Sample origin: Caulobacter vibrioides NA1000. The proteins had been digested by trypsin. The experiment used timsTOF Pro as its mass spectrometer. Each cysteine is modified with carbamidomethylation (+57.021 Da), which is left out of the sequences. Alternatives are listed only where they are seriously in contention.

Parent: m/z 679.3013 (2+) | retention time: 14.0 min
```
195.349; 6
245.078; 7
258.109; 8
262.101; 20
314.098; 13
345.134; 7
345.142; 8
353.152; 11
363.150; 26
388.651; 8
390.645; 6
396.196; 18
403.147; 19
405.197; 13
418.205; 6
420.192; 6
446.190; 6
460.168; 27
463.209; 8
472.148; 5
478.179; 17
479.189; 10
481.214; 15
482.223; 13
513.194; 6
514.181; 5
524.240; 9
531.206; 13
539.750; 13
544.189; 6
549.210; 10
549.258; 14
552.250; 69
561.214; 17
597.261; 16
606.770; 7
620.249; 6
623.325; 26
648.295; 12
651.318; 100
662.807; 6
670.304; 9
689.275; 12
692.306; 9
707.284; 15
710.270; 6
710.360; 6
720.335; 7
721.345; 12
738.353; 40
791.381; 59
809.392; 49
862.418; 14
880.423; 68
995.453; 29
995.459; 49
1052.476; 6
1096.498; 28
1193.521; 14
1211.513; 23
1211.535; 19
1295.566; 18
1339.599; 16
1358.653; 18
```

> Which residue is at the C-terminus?
Glutamine, symbol Q.

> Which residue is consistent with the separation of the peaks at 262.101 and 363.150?
The match is threonine (T): gap 101.049, residue mass 101.048.

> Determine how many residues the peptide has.
Length: 14 residues.

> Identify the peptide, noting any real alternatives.
1. GAHSQAVSAADTDQ | high, 99%

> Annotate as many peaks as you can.
ion	m/z
y(2)-NH3	245.078
internal-AAD	258.109
y(2)	262.101
y(3)-H2O	345.142
b(4)	353.152
y(3)	363.150
b(9)-H2O²⁺	396.196
internal-ADTD	403.147
b(9)²⁺	405.197
y(4)-H2O	460.168
b(5)-H2O	463.209
y(4)	478.179
b(5)	481.214
y(5)-H2O	531.206
b(12)-H2O²⁺	539.750
y(5)	549.210
b(6)	552.250
b(13)-H2O²⁺	597.261
y(6)	620.249
a(7)	623.325
b(7)	651.318
parent-H2O²⁺	670.304
y(7)-H2O	689.275
y(7)	707.284
a(8)	710.360
b(8)-H2O	720.335
b(8)	738.353
b(9)-H2O	791.381
b(9)	809.392
b(10)-H2O	862.418
b(10)	880.423
b(11)	995.453
b(12)	1096.498
b(13)-H2O	1193.521
b(13)	1211.535